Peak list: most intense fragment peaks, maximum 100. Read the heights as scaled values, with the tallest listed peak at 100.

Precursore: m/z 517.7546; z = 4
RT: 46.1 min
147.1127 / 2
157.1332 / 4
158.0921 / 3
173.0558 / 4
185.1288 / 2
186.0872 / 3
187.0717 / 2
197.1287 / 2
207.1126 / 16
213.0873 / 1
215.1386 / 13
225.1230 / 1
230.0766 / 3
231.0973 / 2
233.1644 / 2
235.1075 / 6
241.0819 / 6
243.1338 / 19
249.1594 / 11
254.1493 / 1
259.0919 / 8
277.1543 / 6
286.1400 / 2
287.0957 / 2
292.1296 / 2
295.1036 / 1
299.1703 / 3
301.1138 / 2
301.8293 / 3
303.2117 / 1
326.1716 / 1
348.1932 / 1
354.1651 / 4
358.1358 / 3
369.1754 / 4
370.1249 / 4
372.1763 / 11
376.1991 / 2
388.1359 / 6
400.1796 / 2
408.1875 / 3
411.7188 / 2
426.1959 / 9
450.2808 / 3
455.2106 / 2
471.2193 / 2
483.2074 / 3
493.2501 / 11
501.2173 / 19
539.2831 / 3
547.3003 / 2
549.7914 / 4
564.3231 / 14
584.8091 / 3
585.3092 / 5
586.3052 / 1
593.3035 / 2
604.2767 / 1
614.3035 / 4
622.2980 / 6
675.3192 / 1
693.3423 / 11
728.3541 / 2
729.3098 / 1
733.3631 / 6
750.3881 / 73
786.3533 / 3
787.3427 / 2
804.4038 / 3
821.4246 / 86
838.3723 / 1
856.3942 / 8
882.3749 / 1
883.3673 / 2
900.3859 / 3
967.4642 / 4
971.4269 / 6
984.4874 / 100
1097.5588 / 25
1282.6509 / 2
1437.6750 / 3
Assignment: IEEELGDNAIYAGENFRK 0.99
Chemical formula: C90H138N24O32 | Calculated monoisotopic mass: 2066.9909 Da | Mass error: -0.8 ppm | Bonds covered: 14 of 17 | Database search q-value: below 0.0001 | Protein: Enolase (SMACR_00379, A0A8S8ZQ61) | Neutral mass: 2066.989 Da
Peak identities:
984.4874 y8
821.4246 y7
750.3881 y6
1097.5588 y9
243.1338 b2
501.2173 b4
207.1126 internal-YA-CO
564.3231 y4
215.1386 a2
249.1594 internal-IY-CO
372.1763 b3
259.0919 internal-EE
235.1075 internal-YA
388.1359 internal-EEE
971.4269 b9
241.0819 internal-EE-H2O
277.1543 internal-IY
733.3631 y6-NH3
354.1651 b3-H2O
614.3035 b5
157.1332 internal-AI-CO
967.4642 y8-NH3
370.1249 internal-EEE-H2O
173.0558 internal-GD
483.2074 b4-H2O
230.0766 internal-DN
786.3533 b7
358.1358 internal-GDNA
900.3859 b8
158.0921 internal-NA-CO
186.0872 internal-NA
299.1703 internal-NAI
584.8091 y10(2+)
1437.6750 y13-NH3
804.4038 y7-NH3
450.2808 y3
231.0973 internal-EE-CO
147.1127 y1
301.1138 internal-DNA
287.0957 internal-GDN
1282.6509 y11
187.0717 internal-GE
883.3673 b8-NH3
292.1296 internal-YAG
185.1288 internal-AI
547.3003 y4-NH3
400.1796 internal-LGDN
286.1400 internal-LGD
303.2117 y2
586.3052 a5
225.1230 b2-H2O
348.1932 internal-AIY
882.3749 b8-H2O

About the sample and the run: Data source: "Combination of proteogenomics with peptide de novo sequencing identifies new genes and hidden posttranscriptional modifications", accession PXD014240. Species sampled: Sordaria macrospora. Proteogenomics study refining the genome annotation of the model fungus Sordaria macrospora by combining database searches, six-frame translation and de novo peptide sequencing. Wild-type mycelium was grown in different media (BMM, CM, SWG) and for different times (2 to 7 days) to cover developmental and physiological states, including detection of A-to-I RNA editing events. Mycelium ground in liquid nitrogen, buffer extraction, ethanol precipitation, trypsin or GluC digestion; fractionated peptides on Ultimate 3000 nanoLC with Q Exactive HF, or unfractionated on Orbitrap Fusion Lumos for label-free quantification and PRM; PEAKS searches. Experimental condition: strain: R19027 (wild type); genotype: wild type; genome: PRJNA391581; material: mycelium; time: 7 days; medium: BMM liquid medium; method: trypsin digestion, pH 8. Digestion of the proteins employed trypsin.